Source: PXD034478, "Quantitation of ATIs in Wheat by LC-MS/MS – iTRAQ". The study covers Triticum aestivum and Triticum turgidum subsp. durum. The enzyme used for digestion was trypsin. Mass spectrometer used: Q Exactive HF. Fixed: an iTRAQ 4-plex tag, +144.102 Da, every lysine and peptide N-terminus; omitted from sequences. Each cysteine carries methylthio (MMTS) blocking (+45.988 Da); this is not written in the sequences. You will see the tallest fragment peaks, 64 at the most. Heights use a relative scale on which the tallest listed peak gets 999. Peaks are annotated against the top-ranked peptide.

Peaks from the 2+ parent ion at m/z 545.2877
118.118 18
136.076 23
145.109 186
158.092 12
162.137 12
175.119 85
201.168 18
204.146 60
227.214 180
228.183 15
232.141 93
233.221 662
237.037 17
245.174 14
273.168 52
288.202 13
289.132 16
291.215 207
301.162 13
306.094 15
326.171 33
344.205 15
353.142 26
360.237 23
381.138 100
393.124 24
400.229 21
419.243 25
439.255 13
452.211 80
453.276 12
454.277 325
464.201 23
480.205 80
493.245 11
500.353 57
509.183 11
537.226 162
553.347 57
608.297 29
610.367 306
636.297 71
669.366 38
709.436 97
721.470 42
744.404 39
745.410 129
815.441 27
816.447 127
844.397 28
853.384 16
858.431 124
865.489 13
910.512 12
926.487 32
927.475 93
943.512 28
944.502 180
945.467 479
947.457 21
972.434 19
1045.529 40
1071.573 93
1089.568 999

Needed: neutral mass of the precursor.
The expression (m/z − 1.00728) × 2 evaluates to 1088.561 Da.

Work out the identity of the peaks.
y1 +K = 291.215, y2 +Y = 454.277, y3 +V = 553.347, y4 +G = 610.367, y5 +V = 709.436, y6 +C = 858.431, b1 +S = 232.141, b2 +C = 381.138, b3 +V = 480.205, b4 +G = 537.226, b5 +V = 636.297, a1 = 204.146, a2 = 353.142, a3 = 452.211, a5 = 608.297, precursor = 1089.568, internal CVG = 306.094, imm(Y) = 136.076, whole tag = 145.109

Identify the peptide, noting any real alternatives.
SCVGVYK
Chance of being right: 99%